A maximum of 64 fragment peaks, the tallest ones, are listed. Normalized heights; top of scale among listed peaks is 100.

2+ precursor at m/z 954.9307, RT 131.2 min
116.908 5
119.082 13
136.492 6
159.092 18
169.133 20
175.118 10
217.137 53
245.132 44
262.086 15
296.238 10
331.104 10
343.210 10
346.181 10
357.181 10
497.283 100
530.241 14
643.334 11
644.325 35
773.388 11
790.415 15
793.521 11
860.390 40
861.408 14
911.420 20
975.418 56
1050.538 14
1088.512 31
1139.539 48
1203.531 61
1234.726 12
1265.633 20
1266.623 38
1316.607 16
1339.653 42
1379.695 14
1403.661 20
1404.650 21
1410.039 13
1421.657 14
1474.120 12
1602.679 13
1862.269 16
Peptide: LMTC[Carbamidomethyl]SLDLDSEM[Oxidation]PGPAR 0.99
Modified residues: carbamidomethylation on C4 and oxidation on M12
Chemical formula: C77H129N21O29S3
Theoretical neutral mass: 1907.8427 Da
Precursor error: +2.2 ppm
Cleavages seen: 12 of 16
Organism: Homo sapiens
Measured neutral mass: 1907.847 Da
Order not shown by the fragments: L1-M2, S10-E11, P13-G14, P15-A16
Fragment assignments:
175.118: y1 +R
343.210: y3 +PA
497.283: y5 +PG
644.325: y6 +M[Oxidation]
860.390: y8 +SE
975.418: y9 +D
1088.512: y10 +L
1203.531: y11 +D
1316.607: y12 +L
1403.661: y13 +S
245.132: b2 +LM
346.181: b3 +T
911.420: y9-CH4SO
1139.539: y11-CH4SO
1339.653: y13-CH4SO
217.137: a2
262.086: internal TC[Carbamidomethyl]

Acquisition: Taxonomy: Homo sapiens. Digestion: trypsin. The technique used to fragment the peptides was HCD.